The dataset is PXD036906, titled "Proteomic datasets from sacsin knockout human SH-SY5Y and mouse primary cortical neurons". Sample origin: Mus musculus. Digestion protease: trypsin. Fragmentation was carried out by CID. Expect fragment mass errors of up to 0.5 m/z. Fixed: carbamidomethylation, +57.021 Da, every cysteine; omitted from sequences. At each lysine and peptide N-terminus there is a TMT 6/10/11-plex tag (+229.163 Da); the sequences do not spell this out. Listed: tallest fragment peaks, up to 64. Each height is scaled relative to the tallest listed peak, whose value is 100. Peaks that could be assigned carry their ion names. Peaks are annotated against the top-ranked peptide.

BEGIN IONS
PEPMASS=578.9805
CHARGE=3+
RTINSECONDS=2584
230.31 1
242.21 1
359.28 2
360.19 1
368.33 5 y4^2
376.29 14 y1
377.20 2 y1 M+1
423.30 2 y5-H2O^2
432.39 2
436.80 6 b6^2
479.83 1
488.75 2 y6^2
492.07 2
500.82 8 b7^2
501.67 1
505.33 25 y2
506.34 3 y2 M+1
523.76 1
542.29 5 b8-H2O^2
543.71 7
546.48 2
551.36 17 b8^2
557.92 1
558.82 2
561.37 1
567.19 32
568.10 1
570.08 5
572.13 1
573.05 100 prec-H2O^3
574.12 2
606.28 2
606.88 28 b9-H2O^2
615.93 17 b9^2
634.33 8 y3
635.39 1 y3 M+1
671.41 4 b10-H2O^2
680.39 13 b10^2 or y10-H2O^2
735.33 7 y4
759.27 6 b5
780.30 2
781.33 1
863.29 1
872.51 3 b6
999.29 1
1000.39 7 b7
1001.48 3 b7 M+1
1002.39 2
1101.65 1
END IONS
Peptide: QNGTELQTEEK
Chance of being right: 99%
Alternative assignments: nothing close
Bonds covered: 6 of 10; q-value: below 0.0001; Source protein: Microtubule-associated protein 9 (Map9, Q3TRR0); Stretches of unproven order: Q1-E5